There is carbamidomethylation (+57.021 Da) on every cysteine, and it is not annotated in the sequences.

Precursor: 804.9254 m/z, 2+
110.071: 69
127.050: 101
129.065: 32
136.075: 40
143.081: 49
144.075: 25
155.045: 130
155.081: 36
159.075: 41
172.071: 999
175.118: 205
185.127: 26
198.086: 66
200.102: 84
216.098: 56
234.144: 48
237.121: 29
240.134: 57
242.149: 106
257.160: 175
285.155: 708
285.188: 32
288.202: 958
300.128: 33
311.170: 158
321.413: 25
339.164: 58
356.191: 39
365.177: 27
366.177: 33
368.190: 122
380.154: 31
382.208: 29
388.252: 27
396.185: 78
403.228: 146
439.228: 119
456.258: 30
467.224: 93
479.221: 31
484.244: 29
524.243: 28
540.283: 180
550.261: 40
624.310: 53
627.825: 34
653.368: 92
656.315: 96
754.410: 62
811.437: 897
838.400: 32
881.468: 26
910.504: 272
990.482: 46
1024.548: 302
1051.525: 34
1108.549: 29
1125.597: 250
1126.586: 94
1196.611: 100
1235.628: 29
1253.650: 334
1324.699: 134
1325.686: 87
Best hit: GNLAGATNVGTLHDLR - 99%
PTMs: none
Calculated mass: 1607.8380 Da
Mass error: -1.1 ppm
Explained intensity: 80%
Cleavages seen: 13 of 15
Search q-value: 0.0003
Observed mass: 1607.836 Da
Fragment matches:
| m/z | ion |
|---|---|
| 110.071 | imm H |
| 129.065 | int. AG |
| 144.075 | a2 |
| 155.045 | b2-NH3 |
| 159.075 | int. GT |
| 172.071 | b2 |
| 175.118 | y1 |
| 185.127 | int. LA |
| 198.086 | int. TN-H2O |
| 200.102 | int. AGA |
| 216.098 | int. TN |
| 242.149 | int. LAG |
| 257.160 | a3 |
| 285.155 | b3 |
| 288.202 | y2 |
| 339.164 | b4-NH3 |
| 356.191 | b4 |
| 366.177 | int. LHD |
| 396.185 | b5-NH3 |
| 403.228 | y3 |
| 467.224 | b6-NH3 |
| 484.244 | b6 |
| 540.283 | y4 |
| 653.368 | y5 |
| 754.410 | y6 |
| 811.437 | y7 |
| 838.400 | b10-NH3 |
| 910.504 | y8 |
| 1024.548 | y9 |
| 1125.597 | y10 |
| 1235.628 | y12-H2O |
| 1253.650 | y12 |
| 1324.699 | y13 |

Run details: The protease used was trypsin. These spectra were measured on Q Exactive. The peak lists were processed by MaxQuant, which moves fragments of known charge to their 1+ m/z.